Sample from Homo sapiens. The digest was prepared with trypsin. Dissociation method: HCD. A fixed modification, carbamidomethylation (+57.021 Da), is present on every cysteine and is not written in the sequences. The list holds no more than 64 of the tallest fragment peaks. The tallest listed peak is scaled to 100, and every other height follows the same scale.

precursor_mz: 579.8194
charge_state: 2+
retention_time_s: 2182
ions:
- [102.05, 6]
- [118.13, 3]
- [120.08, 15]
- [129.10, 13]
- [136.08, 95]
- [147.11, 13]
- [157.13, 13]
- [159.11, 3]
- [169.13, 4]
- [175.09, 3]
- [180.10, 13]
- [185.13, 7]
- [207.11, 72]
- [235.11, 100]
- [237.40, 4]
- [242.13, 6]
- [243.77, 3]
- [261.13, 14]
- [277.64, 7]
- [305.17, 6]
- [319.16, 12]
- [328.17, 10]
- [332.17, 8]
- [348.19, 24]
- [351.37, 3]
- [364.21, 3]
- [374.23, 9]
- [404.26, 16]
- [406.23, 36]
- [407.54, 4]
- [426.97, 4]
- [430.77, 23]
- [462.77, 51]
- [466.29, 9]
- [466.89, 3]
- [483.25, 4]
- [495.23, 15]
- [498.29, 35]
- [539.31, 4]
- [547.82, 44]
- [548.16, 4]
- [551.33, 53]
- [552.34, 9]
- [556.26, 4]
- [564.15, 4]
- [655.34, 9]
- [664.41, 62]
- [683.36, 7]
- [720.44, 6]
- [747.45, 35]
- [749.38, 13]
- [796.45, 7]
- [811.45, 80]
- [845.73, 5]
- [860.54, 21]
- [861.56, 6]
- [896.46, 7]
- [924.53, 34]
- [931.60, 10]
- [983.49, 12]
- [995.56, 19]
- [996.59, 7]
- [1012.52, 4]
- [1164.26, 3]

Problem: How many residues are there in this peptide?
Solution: It has 9 residues.

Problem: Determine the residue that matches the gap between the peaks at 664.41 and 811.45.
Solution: The spacing comes out at 147.04. That corresponds to methionine (M) with oxidation, residue mass 147.04.

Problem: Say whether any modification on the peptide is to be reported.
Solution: Yes; oxidation on M4.

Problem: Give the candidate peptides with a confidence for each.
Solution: {"YAIM[+15.9949]LFTRK": 0.99}

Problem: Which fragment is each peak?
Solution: 147.11 y1+ +K | 404.26 y3+ +TR | 551.33 y4+ +F | 664.41 y5+ +L | 811.45 y6+ +M[+15.9949] | 406.23 y6++ | 924.53 y7+ +I | 462.77 y7++ | 498.29 y8++ +A | 235.11 b2+ +YA | 348.19 b3+ +I | 495.23 b4+ +M[+15.9949] | 1012.52 b8+ | 129.10 y1-H2O+ | 747.45 y6-CH4SO+ | 374.23 y6-CH4SO++ | 430.77 y7-CH4SO++ | 207.11 a2+ | 547.82 prec-CH4SO++ | 157.13 int. AI-CO | 185.13 int. AI | 261.13 int. IM[+15.9949] | 332.17 int. AIM[+15.9949] | 120.08 imm F | 136.08 imm Y

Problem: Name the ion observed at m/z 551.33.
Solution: mz=551.33; ion=y4+; description=the last 4 residues (FTRK), charge 1+

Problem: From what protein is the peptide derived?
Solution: GTPase IMAP family member 8 (GIMAP8, Q8ND71), residues 559 to 567.

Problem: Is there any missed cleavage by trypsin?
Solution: Yes; the enzyme missed 1, after R8.